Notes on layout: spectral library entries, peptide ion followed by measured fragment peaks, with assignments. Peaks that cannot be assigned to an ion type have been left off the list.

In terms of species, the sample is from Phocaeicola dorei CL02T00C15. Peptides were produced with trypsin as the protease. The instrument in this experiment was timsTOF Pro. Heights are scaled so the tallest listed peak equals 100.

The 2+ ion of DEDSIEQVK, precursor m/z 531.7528
BEGIN PEAKS
217.085: 9.3 <a2>
245.080: 13.9 <b2>
360.102: 14.3 <b3>
374.239: 11.2 <y3>
429.126: 6.0 <b4-H2O>
485.276: 10.1 <y4-H2O>
503.279: 51.5 <y4>
523.243: 6.9 <precursor-NH3^2+>
616.362: 30.5 <y5>
703.397: 43.4 <y6>
800.419: 6.3 <y7-H2O>
818.422: 100.0 <y7>
END PEAKS
Conf.: 99%